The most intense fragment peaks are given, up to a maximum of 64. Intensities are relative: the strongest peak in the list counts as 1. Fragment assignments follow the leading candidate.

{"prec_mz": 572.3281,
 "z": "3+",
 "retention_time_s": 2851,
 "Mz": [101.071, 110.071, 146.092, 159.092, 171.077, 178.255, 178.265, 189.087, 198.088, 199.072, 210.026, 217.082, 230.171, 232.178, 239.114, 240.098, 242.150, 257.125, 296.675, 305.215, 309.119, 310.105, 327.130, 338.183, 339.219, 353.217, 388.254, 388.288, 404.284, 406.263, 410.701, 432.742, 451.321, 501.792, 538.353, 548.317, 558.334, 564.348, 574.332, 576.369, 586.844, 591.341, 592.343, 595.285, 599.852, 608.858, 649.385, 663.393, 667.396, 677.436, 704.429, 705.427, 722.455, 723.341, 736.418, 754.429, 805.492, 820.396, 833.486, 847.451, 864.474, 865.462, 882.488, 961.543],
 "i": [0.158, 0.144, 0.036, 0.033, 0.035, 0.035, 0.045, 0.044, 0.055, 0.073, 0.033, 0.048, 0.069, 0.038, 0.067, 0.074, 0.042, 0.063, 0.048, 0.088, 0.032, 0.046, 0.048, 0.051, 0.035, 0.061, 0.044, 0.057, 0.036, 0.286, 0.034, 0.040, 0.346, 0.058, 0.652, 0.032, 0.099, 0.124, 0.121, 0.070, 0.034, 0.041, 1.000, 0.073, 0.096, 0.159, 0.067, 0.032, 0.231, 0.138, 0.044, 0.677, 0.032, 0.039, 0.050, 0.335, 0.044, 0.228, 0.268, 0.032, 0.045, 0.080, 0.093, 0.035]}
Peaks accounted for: 451.321 y1, 538.353 y2, 667.396 y3, 754.429 y4, 882.488 y5, 406.263 b1, 592.343 b2, 705.427 b3, 833.486 b4, 961.543 b5, 649.385 y3-H2O, 736.418 y4-H2O, 864.474 y5-H2O, 865.462 y5-NH3, 432.742 y5-H2O++, 574.332 b2-H2O, 564.348 a2, 677.436 a3, 805.492 a4, 189.087 SE-CO internal, 199.072 SE-H2O internal, 217.082 SE internal, 242.150 IQ internal, 257.125 QQ internal, 101.071 immonium Q, 159.092 immonium W, 305.215 tag ion
Peptide candidates:
#1 [TMTpro]-TWIQQSESK[TMTpro] (0.99)
Modifications: a TMTpro tag on the N-terminus and a TMTpro tag on K9; Elemental formula: C64[13C]14H125N15[15N]4O23; Calculated monoisotopic mass: 1713.9547 Da; Share of listed intensity explained: 70%; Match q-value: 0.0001; Neutral mass: 1713.962 Da

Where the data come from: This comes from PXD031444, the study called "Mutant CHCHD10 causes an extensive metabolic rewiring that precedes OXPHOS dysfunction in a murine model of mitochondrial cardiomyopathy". The sample is from Mus musculus. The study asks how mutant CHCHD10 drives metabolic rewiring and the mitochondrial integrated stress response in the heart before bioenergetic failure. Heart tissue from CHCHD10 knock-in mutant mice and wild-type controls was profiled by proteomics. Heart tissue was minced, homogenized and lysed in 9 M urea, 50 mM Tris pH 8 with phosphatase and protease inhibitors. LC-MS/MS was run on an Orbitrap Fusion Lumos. Sample conditions: material: heart. Protein digestion was performed with trypsin. The instrument in this experiment was Orbitrap Fusion Lumos; ions were fragmented by HCD.